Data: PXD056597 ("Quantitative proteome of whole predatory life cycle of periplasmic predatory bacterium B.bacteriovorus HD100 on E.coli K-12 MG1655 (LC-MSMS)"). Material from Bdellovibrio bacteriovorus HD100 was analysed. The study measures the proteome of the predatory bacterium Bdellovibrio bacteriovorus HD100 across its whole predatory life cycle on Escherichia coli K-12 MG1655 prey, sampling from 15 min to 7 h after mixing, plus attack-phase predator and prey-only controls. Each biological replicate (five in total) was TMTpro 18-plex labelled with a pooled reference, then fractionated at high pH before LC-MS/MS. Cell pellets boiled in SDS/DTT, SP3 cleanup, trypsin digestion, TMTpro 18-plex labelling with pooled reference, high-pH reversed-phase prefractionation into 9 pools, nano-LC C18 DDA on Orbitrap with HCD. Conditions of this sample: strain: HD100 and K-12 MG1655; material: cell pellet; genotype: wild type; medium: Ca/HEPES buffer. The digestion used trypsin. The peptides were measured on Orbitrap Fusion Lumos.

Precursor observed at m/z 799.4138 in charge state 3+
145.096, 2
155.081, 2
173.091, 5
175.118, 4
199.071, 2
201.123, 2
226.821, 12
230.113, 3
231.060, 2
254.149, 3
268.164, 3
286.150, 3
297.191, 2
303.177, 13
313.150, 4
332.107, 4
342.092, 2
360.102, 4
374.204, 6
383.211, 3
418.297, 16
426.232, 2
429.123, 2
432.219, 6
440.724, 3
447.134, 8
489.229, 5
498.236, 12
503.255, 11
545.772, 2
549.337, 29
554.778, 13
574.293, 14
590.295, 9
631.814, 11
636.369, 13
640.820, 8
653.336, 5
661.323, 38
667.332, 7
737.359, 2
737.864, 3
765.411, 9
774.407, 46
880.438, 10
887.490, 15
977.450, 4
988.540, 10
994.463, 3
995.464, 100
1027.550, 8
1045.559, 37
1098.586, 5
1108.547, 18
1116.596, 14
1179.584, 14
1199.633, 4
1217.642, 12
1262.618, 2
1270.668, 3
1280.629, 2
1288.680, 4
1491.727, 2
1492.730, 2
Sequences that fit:
- [+304.2071]-LMSEDDLATAGTILSAAEQR, firm
Mods: a TMTpro tag on the N-terminus | Elemental formula: C94[13C]7H171N25[15N]2O37S | Calculated monoisotopic mass: 2395.2225 Da | Precursor error: -1.2 ppm | Backbone bonds with an ion: 19 of 19 | Observed mass: 2395.220 Da | Order not fixed by the main ion series: none
Fragment matches: 145.096 -> AT-CO internal; 155.081 -> AT-H2O internal; 173.091 -> AT internal; 175.118 -> y1; 201.123 -> LS internal; 230.113 -> TAG internal; 231.060 -> DD internal; 286.150 -> y2-NH3; 303.177 -> y2; 332.107 -> SED internal; 342.092 -> EDD-H2O internal; 360.102 -> EDD internal; 418.297 -> b1; 432.219 -> y3; 447.134 -> SEDD internal; 503.255 -> y4; 549.337 -> b2; 574.293 -> y5; 636.369 -> b3; 661.323 -> y6; 765.411 -> b4; 774.407 -> y7; 880.438 -> b5; 887.490 -> y8; 977.450 -> b6-H2O; 988.540 -> y9; 995.464 -> b6; 1027.550 -> y10-H2O; 1045.559 -> y10; 1098.586 -> y11-H2O; 1108.547 -> b7; 1116.596 -> y11; 1179.584 -> b8; 1199.633 -> y12-H2O; 1217.642 -> y12; 1262.618 -> b9-H2O; 1270.668 -> y13-H2O; 1280.629 -> b9; 1288.680 -> y13; 1491.727 -> b12-H2O; 1492.730 -> b12-H2O iso1